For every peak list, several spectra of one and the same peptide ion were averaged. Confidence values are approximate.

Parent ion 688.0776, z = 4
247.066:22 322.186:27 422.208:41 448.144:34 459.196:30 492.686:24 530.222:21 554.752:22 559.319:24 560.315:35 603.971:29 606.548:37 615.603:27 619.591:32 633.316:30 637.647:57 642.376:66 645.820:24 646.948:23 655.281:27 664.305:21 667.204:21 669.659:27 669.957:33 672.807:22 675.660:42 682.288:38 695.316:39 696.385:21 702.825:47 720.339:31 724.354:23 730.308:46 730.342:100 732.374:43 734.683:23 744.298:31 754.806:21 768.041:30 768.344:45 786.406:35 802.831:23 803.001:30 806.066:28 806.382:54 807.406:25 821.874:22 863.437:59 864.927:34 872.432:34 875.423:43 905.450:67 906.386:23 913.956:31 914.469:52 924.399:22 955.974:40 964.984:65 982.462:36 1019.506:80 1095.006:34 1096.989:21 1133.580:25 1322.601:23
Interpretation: SDMNIPEDVHDNHILFSPESPLSR
Confidence: 90%
Modifications: none | Elemental formula: C118H181N33O41S | Theoretical neutral mass: 2748.2813 Da | Matched intensity: 21% | Cleavages seen: 7 of 23 | Order taken from the database: S1-M3, P6-H10, D11-L15, S17-E19, S20-R24
Peak labels: b(4) (448.144); y(5) (559.319); y(19)^3 (730.342); b(13)-NH3^2 (744.298); y(20)^3 (768.041); y(21)^3 (806.066); y(14)^2 (806.382); y(8) (872.432); y(9) (1019.506); y(19)^2 (1095.006); y(23)-H2O^2 (1322.601)

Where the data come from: Sample: Zea mays. The fragments were produced by CID.